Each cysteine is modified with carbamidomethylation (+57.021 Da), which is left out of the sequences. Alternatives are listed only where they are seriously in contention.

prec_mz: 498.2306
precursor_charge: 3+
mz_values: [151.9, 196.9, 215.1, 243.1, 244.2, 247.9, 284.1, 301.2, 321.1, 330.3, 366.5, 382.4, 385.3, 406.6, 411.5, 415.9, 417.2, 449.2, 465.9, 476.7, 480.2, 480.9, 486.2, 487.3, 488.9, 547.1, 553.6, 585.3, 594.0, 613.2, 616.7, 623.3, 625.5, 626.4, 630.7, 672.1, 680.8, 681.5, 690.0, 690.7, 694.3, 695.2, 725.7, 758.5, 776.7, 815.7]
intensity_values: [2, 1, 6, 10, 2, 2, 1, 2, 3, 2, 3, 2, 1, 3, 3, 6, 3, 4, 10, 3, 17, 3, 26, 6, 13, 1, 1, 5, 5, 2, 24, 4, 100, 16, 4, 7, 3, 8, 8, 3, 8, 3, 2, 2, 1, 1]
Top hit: LESGM(ox)Q(deam)NMSIHTK
Conf.: about even, 60%
Other contenders: LESGMQN(deam)M(ox)SIHTK (less likely, 20%); LESGMQ(deam)NM(ox)SIHTK (less likely, 15%)
The peaks do not settle the modification site.
Protein's organism: Homo sapiens
Fragment ions (first sequence):
585.3 → y5
415.9 → y7++ +NM
625.5 → y11++
243.1 → b2 +LE
623.3 → b11++
616.7 → y11-H2O++
681.5 → y12-H2O++
215.1 → a2
480.2 → y8++ or y4-H2O

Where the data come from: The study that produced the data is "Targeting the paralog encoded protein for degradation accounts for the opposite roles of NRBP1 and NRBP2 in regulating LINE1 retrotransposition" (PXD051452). Material from Homo sapiens was analysed. Sample details: strain: MCF-7; material: cells; extract: immunoprecipitate, in-gel trypsin digest. enzyme=trypsin. Fragment tolerance: 0.5 m/z.